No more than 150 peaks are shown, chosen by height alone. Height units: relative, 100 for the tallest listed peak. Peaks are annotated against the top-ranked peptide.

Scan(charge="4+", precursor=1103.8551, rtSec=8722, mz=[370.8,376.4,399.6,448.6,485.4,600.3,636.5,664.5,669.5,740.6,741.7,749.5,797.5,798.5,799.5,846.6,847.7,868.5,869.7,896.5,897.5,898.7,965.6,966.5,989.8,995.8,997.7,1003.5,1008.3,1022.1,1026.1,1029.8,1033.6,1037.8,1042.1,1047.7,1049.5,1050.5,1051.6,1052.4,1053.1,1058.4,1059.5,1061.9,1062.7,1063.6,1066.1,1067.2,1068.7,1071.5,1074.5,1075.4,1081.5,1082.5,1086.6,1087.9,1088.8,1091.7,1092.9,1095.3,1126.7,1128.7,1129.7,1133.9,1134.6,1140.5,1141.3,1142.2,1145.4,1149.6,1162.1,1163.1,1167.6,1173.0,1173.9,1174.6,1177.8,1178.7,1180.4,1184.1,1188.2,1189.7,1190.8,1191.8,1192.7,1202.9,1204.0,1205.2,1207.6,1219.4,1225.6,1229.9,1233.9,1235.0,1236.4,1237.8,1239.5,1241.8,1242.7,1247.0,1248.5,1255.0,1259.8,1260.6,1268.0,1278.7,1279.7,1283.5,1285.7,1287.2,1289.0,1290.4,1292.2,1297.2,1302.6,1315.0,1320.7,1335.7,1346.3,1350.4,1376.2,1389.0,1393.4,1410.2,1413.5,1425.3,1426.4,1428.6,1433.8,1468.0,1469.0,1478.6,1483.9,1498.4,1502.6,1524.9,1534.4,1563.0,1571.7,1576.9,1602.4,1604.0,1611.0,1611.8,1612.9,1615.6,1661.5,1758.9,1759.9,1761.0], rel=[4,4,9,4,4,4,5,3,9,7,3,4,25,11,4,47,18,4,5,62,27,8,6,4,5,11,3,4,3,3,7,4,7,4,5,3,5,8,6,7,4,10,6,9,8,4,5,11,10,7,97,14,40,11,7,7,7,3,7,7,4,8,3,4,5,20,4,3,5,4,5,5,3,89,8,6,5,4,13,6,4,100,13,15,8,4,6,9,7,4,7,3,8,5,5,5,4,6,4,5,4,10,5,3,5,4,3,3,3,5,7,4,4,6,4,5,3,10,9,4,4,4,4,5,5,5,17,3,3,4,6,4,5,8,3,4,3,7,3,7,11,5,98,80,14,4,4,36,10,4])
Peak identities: 1189.7 (b33+++), 1611.0 (y27++), 1074.5 (y27+++ or b10-H2O), 1173.0 (y30+++), 896.5 (b8), 846.6 (y5), 1758.9 (y30++), 897.5 (b8 isotope), 797.5 (b7), 847.7 (y5 isotope), 1426.4 (y23++), 1191.8 (b11), 1602.4 (y27-H2O++), 798.5 (b7 isotope), 669.5 (b5), 1050.5 (y7), 1192.7 (b11 isotope), 740.6 (b6), 1051.6 (y7 isotope), 636.5 (y3), 376.4 (y1), 485.4 (b3), 749.5 (y4), 741.7 (b6 isotope)
First choice: (+229.16)-AIAIAAGVPVVPGTDSPISSLHEAHEFSN(+0.98)TYGFPIIFK(+229.16) - about even, 45% or (+229.16)-AIAIAAGVPVVPGTDSPISSLHEAHEFSNTYGFPIIFK(+229.16) selected as M+1 - less likely, 35%
The extra dalton could be deamidation or an isotope peak.

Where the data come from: In terms of species, the sample is from Mus musculus. The study developed a mass spectrometric method to detect selenium incorporated into proteins in place of sulfur, focusing on thermogenic adipose tissue in mice. It examined facultative selenocysteine incorporation at cysteine sites such as UCP1 C253 and the effect of dietary selenium supplementation. Cleavage enzyme: trypsin. Instrument: LTQ Orbitrap Velos (fragmentation by CID). MS2 resolution: low (0.5 m/z tolerance).